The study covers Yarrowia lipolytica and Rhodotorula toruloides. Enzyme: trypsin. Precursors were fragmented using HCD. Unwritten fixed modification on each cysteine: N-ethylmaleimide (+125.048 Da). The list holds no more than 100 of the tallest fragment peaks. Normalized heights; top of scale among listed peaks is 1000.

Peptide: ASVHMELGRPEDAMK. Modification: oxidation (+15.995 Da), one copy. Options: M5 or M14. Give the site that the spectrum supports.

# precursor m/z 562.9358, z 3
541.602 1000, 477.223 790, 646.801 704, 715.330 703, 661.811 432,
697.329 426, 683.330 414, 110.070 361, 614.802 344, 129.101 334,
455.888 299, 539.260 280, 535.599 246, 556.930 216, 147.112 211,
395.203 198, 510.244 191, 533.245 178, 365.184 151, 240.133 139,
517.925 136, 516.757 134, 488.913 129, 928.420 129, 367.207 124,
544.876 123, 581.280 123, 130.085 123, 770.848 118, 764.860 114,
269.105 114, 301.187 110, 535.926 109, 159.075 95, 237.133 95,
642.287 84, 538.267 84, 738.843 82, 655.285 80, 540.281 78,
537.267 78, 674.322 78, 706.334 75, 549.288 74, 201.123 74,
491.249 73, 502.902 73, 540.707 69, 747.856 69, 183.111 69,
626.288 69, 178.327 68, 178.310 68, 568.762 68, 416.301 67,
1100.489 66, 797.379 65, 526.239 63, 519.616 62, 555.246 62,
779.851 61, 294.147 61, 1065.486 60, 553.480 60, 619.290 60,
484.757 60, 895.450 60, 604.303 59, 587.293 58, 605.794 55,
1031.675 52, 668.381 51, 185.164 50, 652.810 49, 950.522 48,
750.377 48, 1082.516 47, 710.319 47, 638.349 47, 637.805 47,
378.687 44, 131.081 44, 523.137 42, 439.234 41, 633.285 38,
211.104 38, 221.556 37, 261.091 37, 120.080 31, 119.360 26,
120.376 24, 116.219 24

The site is M14, that is, ASVHMELGRPEDAM[Oxidation]K. Checked against y3 at 365.184, b12^2 at 661.811 and b13^2 at 697.329: M14 fits, no fit for M5.

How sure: 99%
Peaks accounted for: 110.070 [immonium H], 129.101 [y1-H2O], 130.085 [y1-NH3], 131.081 [a2], 147.112 [y1], 159.075 [b2], 240.133 [b3-H2O], 294.147 [y2], 301.187 [y3-CH4SO], 365.184 [y3], 367.207 [a4], 395.203 [b4], 477.223 [y12^3], 484.757 [y9-CH4SO^2], 491.249 [b9^2], 510.244 [y13^3], 516.757 [y9^2], 526.239 [b5], 541.602 [p-CH4SO^3], 556.930 [p-H2O^3], 581.280 [y10^2], 604.303 [b11^2], 614.802 [y11-CH4SO^2], 646.801 [y11^2], 652.810 [b12-H2O^2], 655.285 [b6], 661.811 [b12^2], 683.330 [y12-CH4SO^2], 697.329 [b13^2], 715.330 [y12^2], 764.860 [y13^2], 770.848 [b14^2]